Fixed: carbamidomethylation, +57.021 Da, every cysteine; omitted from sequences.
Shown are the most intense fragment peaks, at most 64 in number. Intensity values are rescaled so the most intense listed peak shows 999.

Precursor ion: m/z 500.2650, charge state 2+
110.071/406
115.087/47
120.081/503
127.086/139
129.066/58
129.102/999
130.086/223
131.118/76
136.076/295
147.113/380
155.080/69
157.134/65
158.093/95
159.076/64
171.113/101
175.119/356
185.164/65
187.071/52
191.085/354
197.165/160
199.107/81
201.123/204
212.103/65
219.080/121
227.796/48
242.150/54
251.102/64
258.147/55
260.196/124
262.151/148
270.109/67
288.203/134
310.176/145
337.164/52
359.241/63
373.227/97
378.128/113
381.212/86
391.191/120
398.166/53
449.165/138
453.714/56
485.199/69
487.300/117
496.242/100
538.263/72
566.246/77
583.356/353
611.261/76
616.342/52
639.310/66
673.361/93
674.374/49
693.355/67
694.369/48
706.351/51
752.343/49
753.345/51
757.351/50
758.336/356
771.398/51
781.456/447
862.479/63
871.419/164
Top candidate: KIFDDAYK, 90%
PTMs: none | Formula: C47H70N10O14 | Theoretical neutral mass: 998.5073 Da | Mass error: +8.1 ppm | Cleavages seen: 7 of 7 | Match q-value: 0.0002 | Source protein: Vesicle-fusing ATPase (Nsf, P46460) | Position in protein: 587-594 | Species: Mus musculus | Measured neutral mass: 998.515 Da | Order not shown by the fragments: none
Fragment matches: 147.113 -> y1, 310.176 -> y2, 381.212 -> y3, 496.242 -> y4, 611.261 -> y5, 758.336 -> y6, 871.419 -> y7, 129.102 -> y1-H2O, 130.086 -> y1-NH3, 337.164 -> b6-NH3++, 378.128 -> internal FDD, 449.165 -> internal FDDA, 120.081 -> F immonium, 136.076 -> Y immonium

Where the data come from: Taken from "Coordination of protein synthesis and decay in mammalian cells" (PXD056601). This sample is of Mus musculus origin. Enzyme used for proteolysis: trypsin. Mass spectrometer: Orbitrap Exploris 480. Fragmentation method: HCD.